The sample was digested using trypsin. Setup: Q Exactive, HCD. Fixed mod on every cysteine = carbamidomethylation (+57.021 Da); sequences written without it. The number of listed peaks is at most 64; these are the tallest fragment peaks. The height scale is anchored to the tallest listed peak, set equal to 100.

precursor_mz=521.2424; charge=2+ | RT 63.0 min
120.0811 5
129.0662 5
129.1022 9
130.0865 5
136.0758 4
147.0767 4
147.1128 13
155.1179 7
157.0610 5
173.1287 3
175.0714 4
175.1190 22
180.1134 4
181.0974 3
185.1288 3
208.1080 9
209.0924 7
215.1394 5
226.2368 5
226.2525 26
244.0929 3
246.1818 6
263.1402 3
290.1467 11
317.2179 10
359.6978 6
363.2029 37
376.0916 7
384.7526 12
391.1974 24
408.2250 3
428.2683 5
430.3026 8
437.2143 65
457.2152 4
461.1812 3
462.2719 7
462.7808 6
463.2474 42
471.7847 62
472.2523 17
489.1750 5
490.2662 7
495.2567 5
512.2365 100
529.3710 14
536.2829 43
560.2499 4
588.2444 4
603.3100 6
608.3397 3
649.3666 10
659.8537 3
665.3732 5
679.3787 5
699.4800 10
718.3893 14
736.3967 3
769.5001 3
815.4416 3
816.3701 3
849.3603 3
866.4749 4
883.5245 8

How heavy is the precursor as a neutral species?
1040.470 Da, which is the difference m/z − 1.00728 multiplied by 2.

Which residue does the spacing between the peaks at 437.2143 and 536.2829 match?
Difference 99.0686, in line with valine (V) (residue mass 99.0684).

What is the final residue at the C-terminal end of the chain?
Arginine, i.e. R.

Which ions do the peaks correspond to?
175.1190  y1
290.1467  y2
437.2143  y3
536.2829  y4
649.3666  y5
816.3701  y6
457.2152  y7++
718.3893  y6-H3PO4
359.6978  y6-H3PO4++
815.4416  y7-H3PO4
208.1080  b2-H2O
209.0924  b2-NH3
376.0916  b3-NH3
408.2250  b4-H3PO4
489.1750  b4-NH3
588.2444  b5-NH3
849.3603  b7-H2O
472.2523  parent-H3PO4++
512.2365  parent-H2O++
120.0811  F immonium

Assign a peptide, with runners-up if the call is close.
QPS[Phospho]LVFDR
Probability: 0.99

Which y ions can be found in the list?
y1, y2, y3, y4, y5, y6 and y7.

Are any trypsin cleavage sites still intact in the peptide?
No missed sites.